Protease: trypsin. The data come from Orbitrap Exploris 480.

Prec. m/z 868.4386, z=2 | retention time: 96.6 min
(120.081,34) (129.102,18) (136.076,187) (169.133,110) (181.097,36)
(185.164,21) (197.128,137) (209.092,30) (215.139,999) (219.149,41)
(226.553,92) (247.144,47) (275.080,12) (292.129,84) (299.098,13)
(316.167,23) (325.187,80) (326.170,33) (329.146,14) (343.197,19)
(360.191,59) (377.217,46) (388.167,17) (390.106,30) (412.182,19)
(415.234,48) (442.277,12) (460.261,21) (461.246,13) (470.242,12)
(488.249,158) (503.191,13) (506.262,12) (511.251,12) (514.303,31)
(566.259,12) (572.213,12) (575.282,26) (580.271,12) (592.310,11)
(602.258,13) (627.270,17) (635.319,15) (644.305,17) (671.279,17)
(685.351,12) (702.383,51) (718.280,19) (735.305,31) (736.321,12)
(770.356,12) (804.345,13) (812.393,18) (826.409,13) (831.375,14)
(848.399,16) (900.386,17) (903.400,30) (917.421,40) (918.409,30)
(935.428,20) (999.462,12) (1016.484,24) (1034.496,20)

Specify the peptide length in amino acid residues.
Length: 15 residues.

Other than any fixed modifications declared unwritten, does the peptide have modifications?
Yes, carbamidomethylation on C6.

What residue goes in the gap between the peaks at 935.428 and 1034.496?
Subtraction gives 99.068, which matches the residue mass of valine (V) (99.068).

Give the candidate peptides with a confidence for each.
FVVDNC[Carbamidomethyl]ISVPVYQPV
Reliability: 99%

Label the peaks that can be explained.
{"immonium F": 120.08, "immonium Y": 136.08, "y2-H2O": 197.13, "y2": 215.14, "a2": 219.15, "b2": 247.14, "NC[Carbamidomethyl] internal": 275.08, "YQ internal": 292.13, "y3-H2O": 325.19, "y3-NH3": 326.17, "VDN internal": 329.15, "y3": 343.20, "PVY internal": 360.19, "NC[Carbamidomethyl]I internal": 388.17, "DNC[Carbamidomethyl] internal": 390.11, "y4-H2O": 488.25, "DNC[Carbamidomethyl]I internal": 503.19, "y4": 506.26, "b5": 575.28, "y6-NH3": 685.35, "y6": 702.38, "b6-NH3": 718.28, "b7-NH3": 831.38, "b7": 848.40, "b8-H2O": 917.42, "b8-NH3": 918.41, "b8": 935.43, "b9-H2O": 1016.48, "b9": 1034.50}